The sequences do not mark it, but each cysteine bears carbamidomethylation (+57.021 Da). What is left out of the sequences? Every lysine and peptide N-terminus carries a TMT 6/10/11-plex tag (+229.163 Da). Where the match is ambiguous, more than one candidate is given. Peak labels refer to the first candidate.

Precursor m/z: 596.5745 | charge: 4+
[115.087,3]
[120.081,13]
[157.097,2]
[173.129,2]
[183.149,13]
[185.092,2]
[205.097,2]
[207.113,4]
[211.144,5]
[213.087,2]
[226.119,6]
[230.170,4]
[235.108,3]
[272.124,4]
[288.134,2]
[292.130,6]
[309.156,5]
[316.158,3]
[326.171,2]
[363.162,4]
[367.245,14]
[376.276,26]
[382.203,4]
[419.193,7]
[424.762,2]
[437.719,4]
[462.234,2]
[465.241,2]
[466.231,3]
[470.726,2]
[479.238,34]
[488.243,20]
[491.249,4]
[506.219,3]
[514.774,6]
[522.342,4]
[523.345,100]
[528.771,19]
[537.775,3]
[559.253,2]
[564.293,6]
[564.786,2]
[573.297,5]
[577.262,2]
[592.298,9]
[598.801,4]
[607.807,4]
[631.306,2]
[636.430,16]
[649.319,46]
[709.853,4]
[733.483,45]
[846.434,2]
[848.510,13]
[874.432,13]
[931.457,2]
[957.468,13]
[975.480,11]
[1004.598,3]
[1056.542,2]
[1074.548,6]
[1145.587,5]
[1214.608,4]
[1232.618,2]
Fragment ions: 376.276 is y1, 523.345 is y2, 636.430 is y3, 733.483 is y4, 367.245 is y4++, 848.510 is y5, 424.762 is y5++, 1004.598 is y7, 491.249 is b2, 592.298 is b3, 649.319 is b4, 874.432 is b6, 975.480 is b7, 1074.548 is b8, 1145.587 is b9, 1232.618 is b10, 631.306 is b4-H2O, 957.468 is b7-H2O, 1056.542 is b8-H2O, 1214.608 is b10-H2O, 846.434 is a6, 157.097 is GV internal, 183.149 is PI-CO internal, 185.092 is DP-CO internal, 205.097 is FG internal, 207.113 is SF-CO internal, 211.144 is PI internal, 213.087 is DP internal, 226.119 is PQ internal, 235.108 is SF internal, 272.124 is GVD internal, 292.130 is SFG internal, 326.171 is DPI internal, 419.193 is FGVD internal, 120.081 is Imm-F, 230.170 is tag ion
Assignment: TCTGPQTVASFGVDPIFK
How sure: confident
Formula: C102[13C]8H173N23[15N]2O31S; Theoretical neutral mass: 2382.2659 Da; Intensity explained: 73%; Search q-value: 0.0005; Precursor neutral mass: 2382.269 Da; Residues the ladder does not order: T1-C2, P5-Q6, G12-V13

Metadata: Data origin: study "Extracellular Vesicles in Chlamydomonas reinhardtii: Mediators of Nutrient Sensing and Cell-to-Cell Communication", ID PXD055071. The sample is from Chlamydomonas reinhardtii. Enzymatic digestion was performed using trypsin. MS instrument: Orbitrap Fusion | fragmentation: HCD.